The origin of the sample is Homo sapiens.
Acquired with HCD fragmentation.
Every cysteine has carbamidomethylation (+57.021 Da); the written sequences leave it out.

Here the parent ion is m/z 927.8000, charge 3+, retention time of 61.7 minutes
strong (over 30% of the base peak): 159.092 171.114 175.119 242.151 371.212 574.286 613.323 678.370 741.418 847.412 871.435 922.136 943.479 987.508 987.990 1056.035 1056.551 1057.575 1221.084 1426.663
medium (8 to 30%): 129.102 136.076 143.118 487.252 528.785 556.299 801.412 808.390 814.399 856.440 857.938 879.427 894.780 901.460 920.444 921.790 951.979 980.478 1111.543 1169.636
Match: VAAVSDQHATSPFDWLLSDKGPFHR (99%)
Molecular formula: C126H185N35O37 | Calculated mass: 2780.3671 Da | Precursor error: +4.0 ppm | Matched intensity: 81% | Protein: BMP/retinoic acid-inducible neural-specific protein 3 (BRINP3, Q76B58) | Protein's organism: Homo sapiens | Precursor neutral mass: 2780.378 Da | Stretches of unproven order: S5-Q7, P12-D14, P22-H24
Explained peaks: 175.119: y1 | 556.299: y4 | 613.323: y5 | 741.418: y6 | 371.212: y6^2 | 856.440: y7 | 943.479: y8 | 1056.551: y9 | 528.785: y9^2 | 1169.636: y10 | 678.370: y11^2 | 857.938: y14^2 | 901.460: y15^2 | 951.979: y16^2 | 987.508: y17^2 | 1056.035: y18^2 | 1221.084: y21^2 | 847.412: y22^3 | 894.780: y24^3 | 171.114: b2 | 242.151: b3 | 808.390: b8 | 879.427: b9 | 980.478: b10 | 1426.663: b14 | 1111.543: y19-NH3^2 | 143.118: a2 | 921.790: precursor-H2O^3 | 922.136: precursor-NH3^3 | 159.092: immonium W